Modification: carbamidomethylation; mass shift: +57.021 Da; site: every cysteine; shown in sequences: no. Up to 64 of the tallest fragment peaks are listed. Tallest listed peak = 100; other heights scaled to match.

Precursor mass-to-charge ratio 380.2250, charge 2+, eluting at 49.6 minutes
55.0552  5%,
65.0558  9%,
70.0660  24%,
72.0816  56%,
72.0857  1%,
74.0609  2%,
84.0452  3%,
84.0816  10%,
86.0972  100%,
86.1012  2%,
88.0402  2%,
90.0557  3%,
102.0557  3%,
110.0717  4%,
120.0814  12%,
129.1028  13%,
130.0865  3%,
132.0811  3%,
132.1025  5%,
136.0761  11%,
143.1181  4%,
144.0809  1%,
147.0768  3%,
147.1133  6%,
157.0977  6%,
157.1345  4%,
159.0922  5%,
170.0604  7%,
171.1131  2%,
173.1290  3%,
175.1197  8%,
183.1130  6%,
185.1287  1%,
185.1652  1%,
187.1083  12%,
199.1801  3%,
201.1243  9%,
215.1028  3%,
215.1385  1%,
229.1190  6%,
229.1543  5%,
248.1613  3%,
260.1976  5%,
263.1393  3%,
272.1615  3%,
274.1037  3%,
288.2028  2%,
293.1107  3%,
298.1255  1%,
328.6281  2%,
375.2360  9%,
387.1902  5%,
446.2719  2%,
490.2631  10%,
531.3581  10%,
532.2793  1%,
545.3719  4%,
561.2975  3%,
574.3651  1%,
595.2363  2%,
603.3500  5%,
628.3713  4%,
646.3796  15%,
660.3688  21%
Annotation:
* 175.1197 = y(1) +R
* 288.2028 = y(2) +I
* 375.2360 = y(3) +S
* 490.2631 = y(4) +D
* 603.3500 = y(5) +L
* 660.3688 = y(6) +G
* 157.0977 = b(2) +VG
* 129.1028 = a(2)
* 143.1181 = int(GL-CO)
* 171.1131 = int(GL)
* 173.1290 = int(SI-CO)
* 183.1130 = int(SI-H2O)
* 201.1243 = int(SI)
* 229.1190 = int(LD)
* 72.0816 = immonium V
* 86.0972 = immonium L/I
* 88.0402 = immonium D
Top hit: VGLDSIR (confident, 99%)
Formula: C32H58N10O11 | Calculated monoisotopic mass: 758.4287 Da | Error: +8.9 ppm | Bonds covered: 6 of 6 | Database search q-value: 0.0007 | Neutral mass: 758.435 Da

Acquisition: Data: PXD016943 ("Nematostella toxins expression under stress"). Organism of origin: Nematostella vectensis. Digested with trypsin. The peptide ions were fragmented by HCD; the mass spectrometer was Q Exactive.